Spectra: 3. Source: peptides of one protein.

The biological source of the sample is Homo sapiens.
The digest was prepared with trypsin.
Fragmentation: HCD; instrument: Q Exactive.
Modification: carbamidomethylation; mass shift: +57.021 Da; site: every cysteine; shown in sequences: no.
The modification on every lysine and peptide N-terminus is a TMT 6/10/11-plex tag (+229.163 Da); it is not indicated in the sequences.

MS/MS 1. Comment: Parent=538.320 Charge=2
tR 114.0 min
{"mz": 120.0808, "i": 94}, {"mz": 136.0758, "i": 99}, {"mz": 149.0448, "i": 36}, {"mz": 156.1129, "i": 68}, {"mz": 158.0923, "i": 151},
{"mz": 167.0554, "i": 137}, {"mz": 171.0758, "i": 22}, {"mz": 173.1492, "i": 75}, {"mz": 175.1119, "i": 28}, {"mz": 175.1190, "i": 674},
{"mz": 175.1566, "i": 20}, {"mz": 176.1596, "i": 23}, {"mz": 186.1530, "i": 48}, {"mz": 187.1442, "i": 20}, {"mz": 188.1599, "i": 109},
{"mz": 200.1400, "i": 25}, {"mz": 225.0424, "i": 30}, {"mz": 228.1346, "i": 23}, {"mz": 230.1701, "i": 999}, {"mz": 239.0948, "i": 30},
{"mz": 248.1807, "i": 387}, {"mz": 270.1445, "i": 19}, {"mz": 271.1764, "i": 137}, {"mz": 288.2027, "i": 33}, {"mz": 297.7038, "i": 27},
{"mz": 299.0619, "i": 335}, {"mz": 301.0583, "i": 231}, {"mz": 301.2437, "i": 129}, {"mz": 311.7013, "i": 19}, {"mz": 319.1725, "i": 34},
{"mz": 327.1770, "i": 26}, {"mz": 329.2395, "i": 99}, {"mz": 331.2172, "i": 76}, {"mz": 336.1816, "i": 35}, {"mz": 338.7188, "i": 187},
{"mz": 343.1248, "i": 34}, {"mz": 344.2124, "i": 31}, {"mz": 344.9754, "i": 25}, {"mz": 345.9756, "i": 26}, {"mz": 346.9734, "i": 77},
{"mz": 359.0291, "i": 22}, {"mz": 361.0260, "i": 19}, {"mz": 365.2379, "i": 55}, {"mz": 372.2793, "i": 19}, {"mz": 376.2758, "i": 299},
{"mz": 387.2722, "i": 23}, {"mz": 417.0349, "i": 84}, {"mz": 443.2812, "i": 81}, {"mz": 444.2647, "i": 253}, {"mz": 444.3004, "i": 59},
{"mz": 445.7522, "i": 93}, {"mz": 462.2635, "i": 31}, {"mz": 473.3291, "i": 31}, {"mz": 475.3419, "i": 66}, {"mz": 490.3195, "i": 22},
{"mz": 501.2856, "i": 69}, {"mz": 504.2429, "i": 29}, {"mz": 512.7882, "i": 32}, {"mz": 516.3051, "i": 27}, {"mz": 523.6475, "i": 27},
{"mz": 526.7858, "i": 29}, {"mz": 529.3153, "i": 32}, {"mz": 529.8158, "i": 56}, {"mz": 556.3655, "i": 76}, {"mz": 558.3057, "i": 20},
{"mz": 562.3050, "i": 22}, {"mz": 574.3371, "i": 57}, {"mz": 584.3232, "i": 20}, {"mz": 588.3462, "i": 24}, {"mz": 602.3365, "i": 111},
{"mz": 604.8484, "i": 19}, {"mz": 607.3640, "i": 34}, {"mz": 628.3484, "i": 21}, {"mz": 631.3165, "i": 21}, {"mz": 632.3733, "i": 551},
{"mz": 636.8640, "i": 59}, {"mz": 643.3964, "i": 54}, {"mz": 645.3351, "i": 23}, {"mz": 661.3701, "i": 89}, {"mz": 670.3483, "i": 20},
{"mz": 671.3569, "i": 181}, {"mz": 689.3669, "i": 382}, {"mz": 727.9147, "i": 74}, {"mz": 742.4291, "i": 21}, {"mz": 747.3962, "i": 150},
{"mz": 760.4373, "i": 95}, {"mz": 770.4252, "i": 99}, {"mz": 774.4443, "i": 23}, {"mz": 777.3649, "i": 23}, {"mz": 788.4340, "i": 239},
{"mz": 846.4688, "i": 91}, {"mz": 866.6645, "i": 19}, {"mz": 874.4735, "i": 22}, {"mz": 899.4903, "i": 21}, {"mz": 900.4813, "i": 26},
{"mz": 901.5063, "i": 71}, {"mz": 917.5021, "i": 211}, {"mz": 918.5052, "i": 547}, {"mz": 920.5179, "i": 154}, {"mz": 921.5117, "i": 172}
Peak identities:
y1-NH3	158.0923
y1	175.1190
cleaved tag	230.1701
y2-NH3	271.1764
y2	288.2027
a1	301.2437
b1	329.2395
y3	387.2722
b2	444.2647
b3	501.2856
precursor-H2O++	529.3153
a4	574.3371
b4-H2O	584.3232
b4	602.3365
y6	632.3733
a5	661.3701
b5-H2O	671.3569
b5	689.3669
y7	747.3962
a6	760.4373
b6-H2O	770.4252
b6	788.4340
Proposed sequence: VDGTSVLR [0.99]

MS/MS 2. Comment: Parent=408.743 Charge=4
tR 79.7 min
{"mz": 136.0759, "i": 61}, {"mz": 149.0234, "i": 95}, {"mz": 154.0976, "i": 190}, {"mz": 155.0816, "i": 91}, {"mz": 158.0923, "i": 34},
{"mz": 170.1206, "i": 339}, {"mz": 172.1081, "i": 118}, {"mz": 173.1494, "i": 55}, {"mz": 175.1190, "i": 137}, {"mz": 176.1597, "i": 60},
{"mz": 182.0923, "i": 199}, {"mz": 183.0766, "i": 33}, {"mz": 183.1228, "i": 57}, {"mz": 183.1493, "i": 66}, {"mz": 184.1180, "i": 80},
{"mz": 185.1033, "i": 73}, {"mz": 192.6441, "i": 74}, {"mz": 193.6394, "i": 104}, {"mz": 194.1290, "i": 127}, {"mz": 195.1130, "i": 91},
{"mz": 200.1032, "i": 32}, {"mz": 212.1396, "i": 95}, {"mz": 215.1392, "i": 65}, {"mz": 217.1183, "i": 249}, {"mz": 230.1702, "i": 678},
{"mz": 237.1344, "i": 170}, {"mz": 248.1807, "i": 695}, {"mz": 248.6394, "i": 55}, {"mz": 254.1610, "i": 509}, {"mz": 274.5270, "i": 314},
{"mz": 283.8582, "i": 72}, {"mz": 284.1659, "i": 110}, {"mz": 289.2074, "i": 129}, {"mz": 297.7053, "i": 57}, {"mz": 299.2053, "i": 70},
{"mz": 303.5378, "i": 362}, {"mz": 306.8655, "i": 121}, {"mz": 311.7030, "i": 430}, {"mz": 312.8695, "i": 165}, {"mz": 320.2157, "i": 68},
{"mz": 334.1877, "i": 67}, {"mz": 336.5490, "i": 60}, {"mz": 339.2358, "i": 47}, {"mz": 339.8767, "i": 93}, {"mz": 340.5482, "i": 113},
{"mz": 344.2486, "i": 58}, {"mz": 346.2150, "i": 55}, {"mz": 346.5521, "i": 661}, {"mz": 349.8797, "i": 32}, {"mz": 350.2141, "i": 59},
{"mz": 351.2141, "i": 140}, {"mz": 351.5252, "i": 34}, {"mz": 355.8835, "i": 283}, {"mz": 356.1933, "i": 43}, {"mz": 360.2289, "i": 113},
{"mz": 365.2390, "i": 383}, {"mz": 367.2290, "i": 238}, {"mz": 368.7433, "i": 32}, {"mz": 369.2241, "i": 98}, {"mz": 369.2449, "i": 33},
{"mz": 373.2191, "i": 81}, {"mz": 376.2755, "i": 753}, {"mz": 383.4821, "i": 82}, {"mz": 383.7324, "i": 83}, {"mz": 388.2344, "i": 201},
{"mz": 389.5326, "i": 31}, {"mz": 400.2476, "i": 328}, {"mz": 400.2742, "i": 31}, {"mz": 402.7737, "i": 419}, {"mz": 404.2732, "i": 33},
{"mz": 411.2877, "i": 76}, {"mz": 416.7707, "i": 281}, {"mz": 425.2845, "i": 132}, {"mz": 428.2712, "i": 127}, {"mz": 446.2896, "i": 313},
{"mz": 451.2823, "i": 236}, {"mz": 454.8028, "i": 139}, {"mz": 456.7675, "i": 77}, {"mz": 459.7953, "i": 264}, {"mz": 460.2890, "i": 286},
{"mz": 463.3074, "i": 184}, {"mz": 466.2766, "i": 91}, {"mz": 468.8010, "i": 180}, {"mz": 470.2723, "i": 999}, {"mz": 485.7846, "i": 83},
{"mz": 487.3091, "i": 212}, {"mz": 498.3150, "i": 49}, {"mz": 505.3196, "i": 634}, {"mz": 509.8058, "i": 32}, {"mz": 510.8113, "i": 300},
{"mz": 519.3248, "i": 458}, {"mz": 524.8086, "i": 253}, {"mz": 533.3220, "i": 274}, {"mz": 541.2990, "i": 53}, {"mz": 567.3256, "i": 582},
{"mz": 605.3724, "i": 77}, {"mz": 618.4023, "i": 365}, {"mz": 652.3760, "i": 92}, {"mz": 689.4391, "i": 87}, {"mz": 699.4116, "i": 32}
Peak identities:
b1++	193.6394
y2	217.1183
cleaved tag	230.1702
b5+++	283.8582
y5++	284.1659
b3-NH3++	311.7030
b6+++	312.8695
b3++	320.2157
int(PRP)	351.2141
b7+++	355.8835
y3-NH3	356.1933
b4-NH3++	360.2289
b4++	368.7433
y3	373.2191
b8+++	388.2344
b5-NH3++	416.7707
b5++	425.2845
b6-H2O++	459.7953
b6-NH3++	460.2890
b6++	468.8010
y4	470.2723
b7-NH3++	524.8086
b7++	533.3220
y5	567.3256
Proposed sequence: RPRPLSEPPRPT [0.99]

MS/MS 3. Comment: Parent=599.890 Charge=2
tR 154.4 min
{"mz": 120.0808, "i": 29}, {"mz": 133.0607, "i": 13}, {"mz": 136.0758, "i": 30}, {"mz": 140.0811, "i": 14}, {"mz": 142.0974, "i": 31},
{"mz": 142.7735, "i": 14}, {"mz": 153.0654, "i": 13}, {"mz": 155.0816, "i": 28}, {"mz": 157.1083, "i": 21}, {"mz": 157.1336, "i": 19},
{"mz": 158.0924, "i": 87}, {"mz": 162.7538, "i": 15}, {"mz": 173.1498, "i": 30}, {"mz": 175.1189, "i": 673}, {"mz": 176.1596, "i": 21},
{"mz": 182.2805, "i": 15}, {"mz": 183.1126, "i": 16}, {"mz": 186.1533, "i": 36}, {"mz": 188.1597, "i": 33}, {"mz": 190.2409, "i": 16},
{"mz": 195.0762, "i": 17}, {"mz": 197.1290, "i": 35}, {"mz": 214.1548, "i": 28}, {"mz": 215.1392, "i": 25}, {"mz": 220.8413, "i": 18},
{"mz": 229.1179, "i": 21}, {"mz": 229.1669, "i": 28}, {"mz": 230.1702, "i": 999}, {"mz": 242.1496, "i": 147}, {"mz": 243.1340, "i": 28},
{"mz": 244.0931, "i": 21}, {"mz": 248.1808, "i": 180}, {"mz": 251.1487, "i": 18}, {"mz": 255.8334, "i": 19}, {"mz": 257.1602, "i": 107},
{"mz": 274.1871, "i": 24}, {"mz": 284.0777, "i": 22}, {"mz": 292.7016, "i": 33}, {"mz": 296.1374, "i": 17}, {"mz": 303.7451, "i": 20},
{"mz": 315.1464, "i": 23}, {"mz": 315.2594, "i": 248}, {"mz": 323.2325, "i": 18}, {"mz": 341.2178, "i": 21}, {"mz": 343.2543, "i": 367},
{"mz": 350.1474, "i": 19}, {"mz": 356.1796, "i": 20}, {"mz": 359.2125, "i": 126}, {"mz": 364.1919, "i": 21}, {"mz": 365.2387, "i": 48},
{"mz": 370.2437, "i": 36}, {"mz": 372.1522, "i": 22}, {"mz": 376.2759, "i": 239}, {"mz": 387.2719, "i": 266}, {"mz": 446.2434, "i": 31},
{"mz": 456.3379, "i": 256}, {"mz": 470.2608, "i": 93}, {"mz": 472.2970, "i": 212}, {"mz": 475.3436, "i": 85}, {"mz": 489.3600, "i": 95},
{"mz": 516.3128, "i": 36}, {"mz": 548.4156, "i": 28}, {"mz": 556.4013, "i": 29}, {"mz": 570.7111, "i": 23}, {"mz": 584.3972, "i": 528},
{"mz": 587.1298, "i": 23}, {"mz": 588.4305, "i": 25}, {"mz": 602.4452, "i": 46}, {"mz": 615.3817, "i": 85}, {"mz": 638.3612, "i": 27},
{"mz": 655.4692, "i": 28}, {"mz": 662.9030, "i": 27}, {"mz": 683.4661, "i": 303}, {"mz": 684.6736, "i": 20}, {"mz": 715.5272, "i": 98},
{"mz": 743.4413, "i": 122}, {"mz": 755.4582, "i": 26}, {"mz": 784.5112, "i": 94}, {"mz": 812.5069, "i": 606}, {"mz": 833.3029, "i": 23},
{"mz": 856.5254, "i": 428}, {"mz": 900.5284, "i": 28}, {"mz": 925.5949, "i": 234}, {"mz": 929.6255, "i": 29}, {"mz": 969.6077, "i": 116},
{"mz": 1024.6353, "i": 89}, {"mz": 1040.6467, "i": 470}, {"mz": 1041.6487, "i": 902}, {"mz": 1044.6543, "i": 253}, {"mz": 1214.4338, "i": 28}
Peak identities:
y1-H2O	157.1083
y1-NH3	158.0924
y1	175.1189
int(LQ-CO)	214.1548
int(EL-CO)	215.1392
int(VE)	229.1179
cleaved tag	230.1702
int(LQ)	242.1496
int(EL)	243.1340
y2-NH3	257.1602
y2	274.1871
a1	315.2594
int(LQV)	341.2178
b1	343.2543
y3-NH3	370.2437
y3	387.2719
b2	456.3379
int(LQVE)	470.2608
y4	516.3128
a3	556.4013
b3	584.3972
y5	615.3817
a4	655.4692
b4	683.4661
y6	743.4413
a5	784.5112
b5	812.5069
y7	856.5254
b6	925.5949
Proposed sequence: ILQVELVR [0.99]

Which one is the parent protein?
Macrophage-stimulating protein receptor (MST1R, Q04912).

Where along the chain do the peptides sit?
ILQVELVR (471-478), VDGTSVLR (670-677), RPRPLSEPPRPT (1389-1400).

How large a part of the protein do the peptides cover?
Of 1400 residues, they cover 28 (2%).